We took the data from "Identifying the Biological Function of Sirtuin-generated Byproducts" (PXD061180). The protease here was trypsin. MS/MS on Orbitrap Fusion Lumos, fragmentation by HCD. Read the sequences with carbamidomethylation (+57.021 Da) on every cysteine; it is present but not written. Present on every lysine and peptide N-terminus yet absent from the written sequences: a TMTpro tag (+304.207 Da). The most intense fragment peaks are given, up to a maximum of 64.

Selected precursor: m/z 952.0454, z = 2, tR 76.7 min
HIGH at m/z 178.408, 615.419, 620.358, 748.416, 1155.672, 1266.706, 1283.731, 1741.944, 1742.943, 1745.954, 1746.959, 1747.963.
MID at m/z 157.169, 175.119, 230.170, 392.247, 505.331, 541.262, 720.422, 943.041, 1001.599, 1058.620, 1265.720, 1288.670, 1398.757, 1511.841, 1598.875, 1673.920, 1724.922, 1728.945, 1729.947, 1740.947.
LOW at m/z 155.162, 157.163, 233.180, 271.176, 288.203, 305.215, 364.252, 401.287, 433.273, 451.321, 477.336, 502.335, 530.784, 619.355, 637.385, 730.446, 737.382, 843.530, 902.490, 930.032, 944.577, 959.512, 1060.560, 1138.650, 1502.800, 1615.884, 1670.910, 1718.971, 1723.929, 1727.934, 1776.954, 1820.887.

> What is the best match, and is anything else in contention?
1) SLDQPGGTLDLTLIR, 0.99

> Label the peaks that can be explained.
175.119 is y1, 271.176 is y2-17, 288.203 is y2, 305.215 is whole tag, 364.252 is a1, 392.247 is b1, 401.287 is y3, 477.336 is a2, 502.335 is y4, 505.331 is b2, 541.262 is int. PGGTLD, 615.419 is y5, 620.358 is b3, 720.422 is a4, 730.446 is y6, 748.416 is b4, 843.530 is y7, 902.490 is b6, 943.041 is precursor-18(2+), 944.577 is y8, 959.512 is b7, 1001.599 is y9, 1058.620 is y10, 1060.560 is b8, 1138.650 is y11-17, 1155.672 is y11, 1265.720 is y12-18, 1266.706 is y12-17, 1283.731 is y12, 1288.670 is b10, 1398.757 is y13, 1502.800 is b12, 1511.841 is y14, 1615.884 is b13

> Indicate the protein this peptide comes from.
Transcription intermediary factor 1-beta (TRIM28, Q13263), residues 730 to 744.

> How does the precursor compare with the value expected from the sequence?
The calculated value is m/z 952.0446, and the resulting error is +0.8 ppm.

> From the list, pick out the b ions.
b1, b2, b3, b4, b6, b7, b8, b10, b12 and b13.